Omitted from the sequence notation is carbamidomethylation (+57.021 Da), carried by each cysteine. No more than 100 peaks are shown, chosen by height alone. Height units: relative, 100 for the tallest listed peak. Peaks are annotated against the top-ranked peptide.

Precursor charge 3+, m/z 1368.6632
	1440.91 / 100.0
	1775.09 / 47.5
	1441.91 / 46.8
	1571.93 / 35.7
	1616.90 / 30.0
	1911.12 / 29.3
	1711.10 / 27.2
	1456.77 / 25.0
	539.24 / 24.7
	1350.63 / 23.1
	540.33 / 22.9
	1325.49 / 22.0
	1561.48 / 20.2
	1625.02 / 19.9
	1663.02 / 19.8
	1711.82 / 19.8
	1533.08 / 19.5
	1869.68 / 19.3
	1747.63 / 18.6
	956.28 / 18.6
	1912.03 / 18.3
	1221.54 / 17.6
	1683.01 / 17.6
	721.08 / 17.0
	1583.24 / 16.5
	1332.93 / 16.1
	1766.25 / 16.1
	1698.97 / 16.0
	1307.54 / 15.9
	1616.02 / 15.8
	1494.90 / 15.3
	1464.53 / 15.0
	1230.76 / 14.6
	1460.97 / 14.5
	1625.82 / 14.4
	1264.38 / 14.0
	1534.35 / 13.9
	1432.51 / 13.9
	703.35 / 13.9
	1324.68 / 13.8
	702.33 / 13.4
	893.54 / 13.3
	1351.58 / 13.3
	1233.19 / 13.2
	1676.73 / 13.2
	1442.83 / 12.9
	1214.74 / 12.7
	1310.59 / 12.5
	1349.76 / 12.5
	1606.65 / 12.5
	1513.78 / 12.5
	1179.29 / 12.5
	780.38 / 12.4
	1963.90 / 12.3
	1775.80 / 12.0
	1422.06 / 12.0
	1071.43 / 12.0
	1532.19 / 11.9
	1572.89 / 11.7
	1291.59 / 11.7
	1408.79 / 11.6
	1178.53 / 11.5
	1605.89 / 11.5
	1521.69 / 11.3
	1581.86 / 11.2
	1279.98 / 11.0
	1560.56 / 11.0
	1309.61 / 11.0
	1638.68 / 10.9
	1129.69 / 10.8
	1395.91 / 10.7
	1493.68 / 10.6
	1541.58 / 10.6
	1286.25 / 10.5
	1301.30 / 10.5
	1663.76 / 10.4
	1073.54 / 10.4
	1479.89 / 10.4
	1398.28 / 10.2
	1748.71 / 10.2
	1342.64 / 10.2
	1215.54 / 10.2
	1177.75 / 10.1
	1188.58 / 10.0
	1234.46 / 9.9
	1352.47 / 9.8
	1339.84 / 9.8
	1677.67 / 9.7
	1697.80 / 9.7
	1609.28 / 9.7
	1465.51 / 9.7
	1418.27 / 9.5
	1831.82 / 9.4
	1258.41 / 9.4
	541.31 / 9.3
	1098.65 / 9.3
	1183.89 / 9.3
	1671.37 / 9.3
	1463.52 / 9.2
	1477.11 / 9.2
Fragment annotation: y8 893.54, y17^2+ 956.28, y19^2+ or b30^3+ 1071.43, y10 1129.69, b12 1178.53, y21^2+ 1179.29, y22^2+ 1214.74, y11 1230.76, b13 1309.61, b25^2+ 1332.93, y25^2+ 1398.28, y13 1440.91, y13 iso1 1441.91, b14 1456.77, b15 1513.78, y14 1571.93, y14 iso1 1572.89, y29^2+ 1625.02, b31^2+ 1663.02, b16 1676.73, b16 iso1 1677.67, y31^2+ 1711.10, y33^2+ 1775.09, b18-NH3 or y34^2+ 1831.82, b35^2+ 1869.68, y17 1911.12, y17 iso1 1912.03, b19 1963.90
What it could be:
* ALEEIGAGDQGHMFGYATDETPELMPLTHVLATQLGYK (very strong)
Mods: none
Formula: C182H279N45O59S2
Calculated mass: 4102.9656 Da
Bond coverage: 18 of 37
Source protein: S-adenosylmethionine synthase (METM, A8HYU5)
Precursor neutral mass: 4102.968 Da
Residues the ladder does not order: A1-I5, G6-A7, G8-D9, Q10-H12, T18-D19, E20-T21, P22-L24, P26-L27, H29-V30, A32-L35, G36-K38

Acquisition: organism=Chlamydomonas reinhardtii. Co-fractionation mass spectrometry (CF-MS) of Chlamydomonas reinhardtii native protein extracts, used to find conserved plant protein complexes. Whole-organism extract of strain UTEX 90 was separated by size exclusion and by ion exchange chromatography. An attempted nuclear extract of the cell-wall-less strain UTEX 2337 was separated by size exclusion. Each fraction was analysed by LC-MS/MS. The peptides result from digestion with trypsin. Fragmentation method: CID. Fragment tolerance: 0.5 m/z.